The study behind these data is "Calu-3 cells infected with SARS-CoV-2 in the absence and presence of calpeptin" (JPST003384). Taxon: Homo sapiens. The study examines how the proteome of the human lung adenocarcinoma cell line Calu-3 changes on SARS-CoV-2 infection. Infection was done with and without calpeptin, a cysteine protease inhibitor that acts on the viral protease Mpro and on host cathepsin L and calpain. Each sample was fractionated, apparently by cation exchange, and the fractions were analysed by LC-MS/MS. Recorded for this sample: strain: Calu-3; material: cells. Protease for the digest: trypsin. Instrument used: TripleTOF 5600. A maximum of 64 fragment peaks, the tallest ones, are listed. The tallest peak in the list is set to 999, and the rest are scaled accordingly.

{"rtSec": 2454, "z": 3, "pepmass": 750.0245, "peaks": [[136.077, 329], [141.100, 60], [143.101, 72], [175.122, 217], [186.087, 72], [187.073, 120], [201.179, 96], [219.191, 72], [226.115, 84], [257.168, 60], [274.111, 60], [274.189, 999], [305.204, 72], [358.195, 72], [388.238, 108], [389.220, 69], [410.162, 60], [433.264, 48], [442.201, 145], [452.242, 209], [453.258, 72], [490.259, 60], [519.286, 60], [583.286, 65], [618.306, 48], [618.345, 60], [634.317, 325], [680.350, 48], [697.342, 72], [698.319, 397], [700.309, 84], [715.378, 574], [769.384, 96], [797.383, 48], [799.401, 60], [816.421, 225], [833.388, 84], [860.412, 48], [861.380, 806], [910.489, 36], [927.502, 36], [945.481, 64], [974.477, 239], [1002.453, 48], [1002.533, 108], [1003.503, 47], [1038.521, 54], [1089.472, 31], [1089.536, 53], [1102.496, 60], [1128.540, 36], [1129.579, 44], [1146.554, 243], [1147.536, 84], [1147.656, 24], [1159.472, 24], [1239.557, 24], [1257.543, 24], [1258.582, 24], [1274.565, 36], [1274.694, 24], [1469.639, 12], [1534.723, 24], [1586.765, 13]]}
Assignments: 175.122 [y(1)], 274.189 [y(2)], 389.220 [y(3)], 490.259 [y(4)], 715.378 [y(6)], 358.195 [y(6)++], 816.421 [y(7)], 945.481 [y(8)], 1089.536 [y(10)], 1146.554 [y(11)], 833.388 [y(15)++], 452.242 [b(1)], 583.286 [b(2)], 698.319 [b(3)], 861.380 [b(4)], 974.477 [b(5)], 799.401 [y(7)-NH3], 1128.540 [y(11)-H2O], 634.317 [b(3)-CH4SO], 797.383 [b(4)-CH4SO], 186.087 [internal QG], 187.073 [internal GE], 136.077 [Y immonium]
Possible peptides: {"(itraq8)-M(ox)MDYLQGSGETPQTDVR": "90%", "(itraq8)-MM(ox)DYLQGSGETPQTDVR": "10%"}
Modified residues: an iTRAQ 8-plex tag on the N-terminus and oxidation on M1 | Elemental formula: C86[13C]7H150N25[15N]O34S2 | Matched intensity: 70% | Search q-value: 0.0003 | Species: Homo sapiens | Neutral mass: 2247.052 Da | Order taken from the database: S8-G9, P12-Q13